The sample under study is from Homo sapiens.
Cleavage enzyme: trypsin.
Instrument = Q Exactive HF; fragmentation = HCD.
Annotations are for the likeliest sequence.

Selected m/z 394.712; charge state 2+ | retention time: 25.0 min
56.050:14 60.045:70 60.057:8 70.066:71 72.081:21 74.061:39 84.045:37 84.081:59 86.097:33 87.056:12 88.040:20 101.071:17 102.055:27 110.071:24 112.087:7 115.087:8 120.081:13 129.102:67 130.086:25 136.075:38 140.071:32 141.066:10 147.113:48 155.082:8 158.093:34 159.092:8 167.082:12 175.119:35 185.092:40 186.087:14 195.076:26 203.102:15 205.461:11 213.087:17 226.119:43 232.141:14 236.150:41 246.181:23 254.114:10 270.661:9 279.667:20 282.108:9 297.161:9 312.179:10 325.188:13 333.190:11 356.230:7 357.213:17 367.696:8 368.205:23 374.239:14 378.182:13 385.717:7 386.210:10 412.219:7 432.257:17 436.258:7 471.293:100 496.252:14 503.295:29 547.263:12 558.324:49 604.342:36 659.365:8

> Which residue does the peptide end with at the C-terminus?
K = lysine.

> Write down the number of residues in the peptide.
The peptide has 7 residues.

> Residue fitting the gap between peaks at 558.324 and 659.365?
Gap: 101.041 | Match: threonine (T) | Residue mass: 101.048

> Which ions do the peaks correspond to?
y1 +K at 147.113, y2 +V at 246.181, y3 +Q at 374.239, y4 +P at 471.293, y4^2 at 236.150, y5 +S at 558.324, y5^2 at 279.667, y6 +T at 659.365, y1-H2O at 129.102, y1-NH3 at 130.086, y3-H2O at 356.230, y3-NH3 at 357.213, y5-H2O^2 at 270.661, b2-H2O at 213.087, a1 at 102.055, a2 at 203.102, PQV internal at 325.188, SPQV internal at 412.219, imm. S at 60.045, imm. P at 70.066, imm. V at 72.081, imm. T at 74.061, imm. E-H2O at 84.045, imm. K-NH3 at 84.081, imm. Q at 101.071

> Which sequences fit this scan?
  ETSPQVK	secure, 99%

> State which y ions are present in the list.
y1, y2, y3, y4, y5 and y6.

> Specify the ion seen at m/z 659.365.
m/z 659.365 is y6: the last 6 residues (TSPQVK), charge 1+.